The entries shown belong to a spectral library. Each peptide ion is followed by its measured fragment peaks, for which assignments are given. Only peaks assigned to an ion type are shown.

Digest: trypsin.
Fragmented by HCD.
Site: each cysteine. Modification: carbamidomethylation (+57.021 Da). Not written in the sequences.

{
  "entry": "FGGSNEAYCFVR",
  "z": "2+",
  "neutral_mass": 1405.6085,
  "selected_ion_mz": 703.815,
  "mz": [175.12, 177.10, 205.10, 262.12, 274.19, 316.13, 331.14, 581.29, 744.35, 815.39, 944.44, 1058.47, 1145.50, 1202.53, 1259.55],
  "height": [197, 166, 358, 174, 128, 77, 111, 312, 716, 1000, 447, 322, 117, 273, 327],
  "ion": ["y1+", "a2+", "b2+", "b3+", "y2+", "GGSN internal", "b4-H2O+", "y4+", "y5+", "y6+", "y7+", "y8+", "y9+", "y10+", "y11+"]
}
P(correct): 0.99

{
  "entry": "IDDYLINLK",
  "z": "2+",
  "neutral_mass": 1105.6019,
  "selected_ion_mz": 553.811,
  "mz": [129.10, 136.08, 147.11, 201.12, 228.13, 229.12, 260.20, 279.10, 341.22, 344.14, 357.21, 374.24, 392.18, 394.13, 487.32, 507.21, 600.41, 763.47, 878.50, 993.53],
  "height": [312, 526, 338, 634, 190, 602, 122, 202, 165, 306, 180, 724, 368, 335, 498, 303, 410, 231, 601, 1000],
  "ion": ["y1-H2O+", "immonium Y", "y1+", "a2+", "IN internal", "b2+", "y2+", "DY internal", "LIN internal", "b3+", "y3-NH3+", "y3+", "DYL internal", "DDY internal", "y4+", "b4+", "y5+", "y6+", "y7+", "y8+"]
}
P(correct): 0.99

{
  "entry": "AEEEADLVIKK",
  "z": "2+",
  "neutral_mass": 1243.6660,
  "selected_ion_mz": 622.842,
  "mz": [130.09, 147.11, 173.09, 201.09, 201.12, 229.12, 241.08, 242.19, 257.20, 259.09, 275.21, 312.12, 328.19, 330.13, 388.29, 399.23, 429.20, 449.28, 459.17, 487.37, 513.79, 522.80, 578.32, 587.32, 600.44, 715.47, 786.51, 915.55, 1026.58, 1044.60],
  "height": [224, 454, 1000, 924, 101, 66, 163, 133, 72, 92, 339, 64, 71, 231, 175, 110, 67, 69, 64, 113, 318, 125, 127, 66, 159, 192, 408, 432, 82, 621],
  "ion": ["y1-NH3+", "y1+", "a2+", "b2+", "DL-CO internal", "DL internal", "EE-H2O internal", "IK internal", "y2-H2O+", "EE internal", "y2+", "b3-H2O+", "DLV internal", "b3+", "y3+", "ADLV internal", "EADL internal", "y8-H2O++", "b4+", "y4+", "y9-H2O++", "y9++", "y10-H2O++", "y10++", "y5+", "y6+", "y7+", "y8+", "y9-H2O+", "y9+"]
}
P(correct): 0.99

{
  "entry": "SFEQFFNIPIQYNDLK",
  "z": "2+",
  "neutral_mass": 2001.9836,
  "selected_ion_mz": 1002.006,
  "mz": [207.11, 211.14, 235.11, 240.10, 258.11, 260.20, 339.21, 364.15, 492.21, 652.33, 763.37, 780.39, 973.50, 990.52, 1103.61, 1217.65, 1364.72, 1511.79],
  "height": [250, 75, 211, 150, 176, 101, 183, 117, 119, 162, 101, 111, 110, 1000, 165, 175, 188, 88],
  "ion": ["a2+", "IP internal", "b2+", "EQ-H2O internal", "EQ internal", "y2+", "PIQ internal", "b3+", "b4+", "y5+", "y6-NH3+", "y6+", "y8-NH3+", "y8+", "y9+", "y10+", "y11+", "y12+"]
}
P(correct): 0.99

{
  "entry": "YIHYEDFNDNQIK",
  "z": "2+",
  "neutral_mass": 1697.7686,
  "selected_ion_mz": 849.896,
  "mz": [249.16, 260.20, 273.13, 301.13, 396.20, 414.21, 502.30, 549.28, 577.28, 711.82, 821.35, 878.44, 993.47, 1122.50, 1197.49, 1268.55, 1285.57, 1422.65, 1439.60],
  "height": [290, 229, 175, 286, 178, 1000, 200, 106, 101, 960, 130, 202, 159, 521, 155, 127, 723, 201, 135],
  "ion": ["a2+", "y2+", "HY-CO internal", "HY internal", "b3-H2O+", "b3+", "y4+", "a4+", "b4+", "y11++", "b6+", "y7+", "y8+", "y9+", "b9+", "y10-NH3+", "y10+", "y11+", "b11+"]
}
P(correct): 0.99